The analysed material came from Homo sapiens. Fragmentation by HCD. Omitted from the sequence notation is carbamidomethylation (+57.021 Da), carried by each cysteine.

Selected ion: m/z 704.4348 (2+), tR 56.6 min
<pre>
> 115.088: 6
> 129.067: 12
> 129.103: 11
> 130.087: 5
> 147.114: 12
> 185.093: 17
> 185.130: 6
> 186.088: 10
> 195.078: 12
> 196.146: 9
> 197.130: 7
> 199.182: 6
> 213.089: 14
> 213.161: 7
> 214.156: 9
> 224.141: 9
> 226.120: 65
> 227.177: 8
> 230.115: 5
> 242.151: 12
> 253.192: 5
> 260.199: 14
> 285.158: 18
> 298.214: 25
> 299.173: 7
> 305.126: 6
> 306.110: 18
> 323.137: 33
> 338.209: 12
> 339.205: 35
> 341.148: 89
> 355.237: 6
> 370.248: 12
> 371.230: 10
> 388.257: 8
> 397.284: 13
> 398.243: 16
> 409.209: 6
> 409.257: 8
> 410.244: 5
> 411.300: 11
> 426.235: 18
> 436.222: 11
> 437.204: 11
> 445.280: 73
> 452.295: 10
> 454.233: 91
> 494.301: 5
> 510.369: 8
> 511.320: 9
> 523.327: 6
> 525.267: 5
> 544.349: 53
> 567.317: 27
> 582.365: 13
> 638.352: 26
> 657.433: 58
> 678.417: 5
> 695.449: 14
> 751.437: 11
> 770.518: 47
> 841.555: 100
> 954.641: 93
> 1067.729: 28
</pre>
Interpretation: DPQLIAIIVGQLK
Match probability: 0.99
Alternatives: -
Mods: none; Precursor mass error: +3.8 ppm; Bond coverage: 11 of 12; From protein: Biorientation of chromosomes in cell division protein 1-like 2 (BOD1L2, Q8IYS8); Organism: Homo sapiens; Precursor neutral mass: 1406.855 Da; Residues the ladder does not order: D1-P2
Identified fragments:
ion	m/z
y8	841.555
y9	954.641
b4	454.233
b3	341.148
y4	445.280
internal-PQ	226.120
y6	657.433
y5	544.349
y7	770.518
internal-PQL	339.205
b3-H2O	323.137
y10	1067.729
b5	567.317
b6	638.352
internal-LIA	298.214
a4	426.235
internal-VGQ	285.158
a2	185.093
internal-IVGQ	398.243
b2	213.089
y2	260.199
internal-AIIV	397.284
b2-H2O	195.078
y3-H2O	370.248
y1	147.114
internal-QL	242.151
internal-LIAI	411.300
b4-H2O	436.222
y1-H2O	129.103
b4-NH3	437.204
b7	751.437
internal-GQ	186.088
y3-NH3	371.230
internal-QL-CO	214.156
y3	388.257
internal-LI	227.177
internal-IV	213.161
internal-GQL	299.173
internal-PQLIA	523.327
internal-QLI	355.237
internal-LI-CO	199.182
internal-IA	185.130
y1-NH3	130.087